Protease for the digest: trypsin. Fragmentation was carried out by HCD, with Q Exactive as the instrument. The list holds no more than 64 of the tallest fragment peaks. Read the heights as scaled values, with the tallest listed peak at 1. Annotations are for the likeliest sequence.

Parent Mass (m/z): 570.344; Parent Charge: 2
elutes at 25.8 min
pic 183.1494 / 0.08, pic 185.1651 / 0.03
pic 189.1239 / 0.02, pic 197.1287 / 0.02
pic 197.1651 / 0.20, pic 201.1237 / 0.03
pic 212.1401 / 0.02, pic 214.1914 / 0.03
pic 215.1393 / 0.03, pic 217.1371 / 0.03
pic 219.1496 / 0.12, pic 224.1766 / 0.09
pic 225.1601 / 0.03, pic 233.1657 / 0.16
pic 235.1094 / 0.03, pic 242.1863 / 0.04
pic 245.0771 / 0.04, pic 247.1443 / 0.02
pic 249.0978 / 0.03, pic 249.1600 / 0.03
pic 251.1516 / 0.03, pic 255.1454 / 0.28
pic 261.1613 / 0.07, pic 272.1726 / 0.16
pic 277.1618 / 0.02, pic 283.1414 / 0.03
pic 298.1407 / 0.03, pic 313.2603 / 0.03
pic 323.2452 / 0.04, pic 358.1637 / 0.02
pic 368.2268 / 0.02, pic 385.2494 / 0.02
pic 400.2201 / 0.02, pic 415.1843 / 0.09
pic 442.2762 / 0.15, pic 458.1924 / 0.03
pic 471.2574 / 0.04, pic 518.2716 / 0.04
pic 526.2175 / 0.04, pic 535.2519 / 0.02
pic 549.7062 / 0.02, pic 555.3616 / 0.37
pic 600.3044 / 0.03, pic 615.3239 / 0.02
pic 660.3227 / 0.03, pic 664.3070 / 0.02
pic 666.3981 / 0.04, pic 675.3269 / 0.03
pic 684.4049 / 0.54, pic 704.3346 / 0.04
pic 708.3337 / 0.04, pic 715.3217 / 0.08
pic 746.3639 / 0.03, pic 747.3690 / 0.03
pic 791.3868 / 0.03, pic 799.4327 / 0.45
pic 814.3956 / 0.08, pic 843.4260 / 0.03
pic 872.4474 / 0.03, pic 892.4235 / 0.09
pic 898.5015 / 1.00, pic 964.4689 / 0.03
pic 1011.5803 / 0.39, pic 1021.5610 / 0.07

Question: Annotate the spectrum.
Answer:
214.1914 → a2
224.1766 → b2-H2O
225.1601 → b2-NH3
242.1863 → b2
245.0771 → internal-DE
255.1454 → y2-NH3
272.1726 → y2
313.2603 → a3
323.2452 → b3-H2O
358.1637 → internal-DEI
368.2268 → y3-NH3
400.2201 → y7++
415.1843 → internal-DEIG
442.2762 → y4
555.3616 → y5
666.3981 → y6-H2O
684.4049 → y6
799.4327 → y7
898.5015 → y8
1011.5803 → y9

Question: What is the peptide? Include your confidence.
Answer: KIVDEIGLPR 99%

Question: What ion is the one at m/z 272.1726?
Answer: The identity of the m/z 272.1726 peak is y2: the last 2 residues (PR), charge 1+.

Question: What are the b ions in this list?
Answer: b2.